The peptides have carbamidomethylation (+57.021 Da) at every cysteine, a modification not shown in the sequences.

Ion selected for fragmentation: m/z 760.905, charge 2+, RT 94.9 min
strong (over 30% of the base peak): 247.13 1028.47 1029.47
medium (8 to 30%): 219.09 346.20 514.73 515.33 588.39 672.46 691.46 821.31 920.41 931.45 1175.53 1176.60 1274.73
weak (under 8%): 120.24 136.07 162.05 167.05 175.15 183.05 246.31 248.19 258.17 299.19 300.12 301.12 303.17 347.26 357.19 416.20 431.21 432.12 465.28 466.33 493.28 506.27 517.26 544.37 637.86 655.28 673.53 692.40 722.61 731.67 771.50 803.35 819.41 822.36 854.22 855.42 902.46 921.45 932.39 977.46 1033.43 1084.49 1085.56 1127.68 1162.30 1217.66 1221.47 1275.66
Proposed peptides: {"VFVFPCVQQIQR": "very high"}
Molecular formula: C70H109N19O17S
Matched intensity: 72%
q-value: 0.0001
Protein's organism: Danio rerio
What each peak is: 175.15 -> y1, 303.17 -> y2, 416.20 -> y3, 544.37 -> y4, 672.46 -> y5, 771.50 -> y6, 931.45 -> y7, 1028.47 -> y8, 514.73 -> y8^2+, 1175.53 -> y9, 588.39 -> y9^2+, 1274.73 -> y10, 637.86 -> y10^2+, 247.13 -> b2, 346.20 -> b3, 493.28 -> b4, 977.46 -> b8, 655.28 -> y5-NH3, 219.09 -> a2, 465.28 -> a4, 120.24 -> imm(F), 673.53 -> y5 iso1, 932.39 -> y7 iso1, 1029.47 -> y8 iso1, 1176.60 -> y9 iso1, 1275.66 -> y10 iso1

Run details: The sample is from Danio rerio. Experimental condition: material: extracellular vesicles. Digestion protease: trypsin. Run on LTQ Orbitrap, fragmented with HCD. Expect fragment mass errors of up to 0.5 m/z.